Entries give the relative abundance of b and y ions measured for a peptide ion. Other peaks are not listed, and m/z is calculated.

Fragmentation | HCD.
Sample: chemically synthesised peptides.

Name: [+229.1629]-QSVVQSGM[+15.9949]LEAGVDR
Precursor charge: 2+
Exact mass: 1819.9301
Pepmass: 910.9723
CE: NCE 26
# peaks
#1 175.119 (100) = y1
#2 358.229 (100) = b1
#3 517.273 (50) = y5
#4 544.329 (50) = b3
#5 643.398 (50) = b4
//

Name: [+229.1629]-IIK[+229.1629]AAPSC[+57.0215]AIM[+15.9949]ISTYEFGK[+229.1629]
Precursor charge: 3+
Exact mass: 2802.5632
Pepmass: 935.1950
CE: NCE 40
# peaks
#1 343.254 (24) = b1
#2 376.276 (25) = y1
#3 407.302 (15) = b3(2+)
#4 433.297 (48) = y2
#5 442.820 (29) = b4(2+)
#6 456.338 (15) = b2
#7 478.339 (64) = b5(2+)
#8 526.865 (6) = b6(2+)
#9 570.381 (22) = b7(2+)
#10 580.366 (54) = y3
#11 650.397 (78) = b8(2+)
#12 685.915 (100) = b9(2+)
#13 709.408 (35) = y4
#14 742.457 (49) = b10(2+)
#15 813.596 (22) = b3
#16 815.975 (14) = b11(2+)
#17 872.472 (33) = y5
#18 884.633 (29) = b4
#19 955.670 (39) = b5
#20 973.519 (23) = y6
#21 1060.551 (45) = y7
#22 1139.755 (6) = b7
#23 1173.635 (14) = y8
#24 1174.623 (6) = y17(2+)
#25 1299.786 (8) = b8
#26 1320.671 (1) = y9
#27 1370.823 (11) = b9
#28 1483.907 (4) = b10
//

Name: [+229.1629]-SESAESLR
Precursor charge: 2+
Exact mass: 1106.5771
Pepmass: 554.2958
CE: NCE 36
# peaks
#1 175.119 (100) = y1
#2 375.235 (53) = y3
#3 446.245 (21) = b2
#4 533.277 (23) = b3
#5 604.314 (35) = b4
#6 662.347 (13) = y6
#7 733.357 (72) = b5
#8 820.389 (80) = b6
#9 933.473 (32) = b7
//

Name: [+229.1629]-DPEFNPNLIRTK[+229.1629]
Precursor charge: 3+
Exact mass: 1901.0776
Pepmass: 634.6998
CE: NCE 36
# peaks
#1 345.197 (59) = b1
#2 376.276 (11) = y1
#3 430.300 (2) = y5(2+)
#4 477.323 (15) = y2
#5 535.848 (10) = y7(2+)
#6 571.292 (15) = b3
#7 592.869 (3) = y8(2+)
#8 633.424 (2) = y3
#9 666.404 (16) = y9(2+)
#10 713.388 (3) = b10(2+)
#11 718.361 (13) = b4
#12 730.925 (3) = y10(2+)
#13 746.509 (2) = y4
#14 779.451 (100) = y11(2+)
#15 832.404 (26) = b5
#16 1043.500 (5) = b7
#17 1070.688 (11) = y7
#18 1156.584 (2) = b8
#19 1184.731 (3) = y8
#20 1331.800 (2) = y9
//

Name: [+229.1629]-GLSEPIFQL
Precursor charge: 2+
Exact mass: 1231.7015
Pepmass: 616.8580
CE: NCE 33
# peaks
#1 132.102 (3) = y1
#2 260.160 (17) = y2
#3 287.192 (2) = b1
#4 400.276 (7) = b2
#5 407.229 (10) = y3
#6 487.308 (10) = b3
#7 616.350 (95) = b4
#8 713.403 (25) = b5
#9 826.487 (100) = b6
#10 973.556 (24) = b7
#11 1101.614 (2) = b8
//

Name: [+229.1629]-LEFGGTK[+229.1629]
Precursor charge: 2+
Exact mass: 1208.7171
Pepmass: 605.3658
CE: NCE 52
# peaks
#1 343.254 (100) = b1
#2 376.276 (48) = y1
#3 434.242 (5) = y6(2+)
#4 472.297 (89) = b2
#5 477.323 (13) = y2
#6 534.345 (10) = y3
#7 591.366 (36) = y4
#8 619.365 (12) = b3
#9 676.387 (11) = b4
#10 733.408 (7) = b5
#11 738.435 (7) = y5
#12 867.477 (4) = y6
//

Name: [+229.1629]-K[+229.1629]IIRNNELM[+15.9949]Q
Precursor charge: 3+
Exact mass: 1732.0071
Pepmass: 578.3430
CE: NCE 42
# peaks
#1 147.076 (38) = y1
#2 294.112 (10) = y2
#3 294.218 (11) = b1(2+)
#4 350.760 (13) = b2(2+)
#5 407.302 (15) = b3(2+)
#6 485.352 (5) = b4(2+)
#7 587.428 (5) = b1
#8 599.395 (17) = b6(2+)
#9 663.917 (100) = b7(2+)
#10 720.459 (24) = b8(2+)
//

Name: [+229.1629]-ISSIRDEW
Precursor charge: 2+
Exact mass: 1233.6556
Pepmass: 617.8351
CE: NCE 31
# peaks
#1 205.097 (25) = y1
#2 334.140 (1) = y2
#3 343.254 (33) = b1
#4 393.755 (25) = b5(2+)
#5 430.286 (10) = b2
#6 451.269 (77) = b6(2+)
#7 515.790 (100) = b7(2+)
#8 517.318 (32) = b3
#9 605.268 (5) = y4
#10 630.402 (36) = b4
#11 718.352 (6) = y5
#12 805.384 (10) = y6
#13 892.416 (74) = y7
#14 1030.573 (3) = b7
//

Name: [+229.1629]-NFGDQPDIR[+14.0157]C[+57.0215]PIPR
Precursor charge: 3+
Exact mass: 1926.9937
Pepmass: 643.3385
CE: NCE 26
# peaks
#1 463.274 (60) = y7(2+)
#2 569.313 (1) = y9(2+)
#3 633.343 (23) = y10(2+)
#4 643.838 (100) = b9(2+)
#5 663.330 (13) = b4
#6 791.389 (1) = b5
#7 828.922 (3) = b12(2+)
#8 1003.468 (15) = b7
//

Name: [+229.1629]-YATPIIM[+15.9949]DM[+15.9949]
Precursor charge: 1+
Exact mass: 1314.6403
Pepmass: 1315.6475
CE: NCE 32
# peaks
#1 166.053 (1) = y1
#2 281.080 (4) = y2
#3 393.234 (24) = b1
#4 428.116 (5) = y3
#5 464.271 (47) = b2
#6 541.200 (4) = y4
#7 565.318 (100) = b3
#8 662.371 (3) = b4
#9 751.336 (7) = y6
#10 775.455 (67) = b5
#11 888.539 (48) = b6
#12 1035.575 (5) = b7
#13 1150.602 (8) = b8
//

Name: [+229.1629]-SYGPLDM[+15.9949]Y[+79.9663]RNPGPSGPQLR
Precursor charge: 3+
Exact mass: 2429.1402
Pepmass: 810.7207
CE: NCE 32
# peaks
#1 175.119 (46) = y1
#2 317.202 (34) = b1
#3 377.714 (9) = y7(2+)
#4 454.751 (25) = y9(2+)
#5 480.266 (18) = b2
#6 513.314 (12) = y4
#7 537.287 (27) = b3
#8 570.336 (21) = y5
#9 589.823 (8) = y11(2+)
#10 704.812 (24) = b9(2+)
#11 711.338 (16) = y12(2+)
#12 747.424 (23) = b5
#13 754.421 (41) = y7
#14 761.834 (78) = b10(2+)
#15 784.856 (81) = y13(2+)
#16 838.871 (28) = b12(2+)
#17 862.451 (100) = b6
#18 898.911 (8) = y15(2+)
#19 908.495 (95) = y9
#20 930.913 (8) = b14(2+)
#21 959.424 (13) = b15(2+)
#22 975.948 (16) = y17(2+)
#23 1022.538 (20) = y10
#24 1071.979 (16) = b17(2+)
#25 1128.521 (12) = b18(2+)
//

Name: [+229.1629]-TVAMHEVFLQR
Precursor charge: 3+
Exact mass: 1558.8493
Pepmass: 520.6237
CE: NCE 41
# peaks
#1 175.119 (25) = y1
#2 303.178 (5) = y2
#3 331.218 (14) = b1
#4 385.215 (15) = b5(2+)
#5 416.262 (9) = y3
#6 430.286 (33) = b2
#7 449.736 (19) = b6(2+)
#8 464.754 (3) = y7(2+)
#9 499.271 (4) = b7(2+)
#10 501.323 (100) = b3
#11 563.330 (25) = y4
#12 632.364 (76) = b4
#13 662.398 (35) = y5
#14 769.423 (2) = b5
#15 791.441 (32) = y6
#16 928.500 (7) = y7
#17 1059.540 (1) = y8
#18 1130.578 (1) = y9
//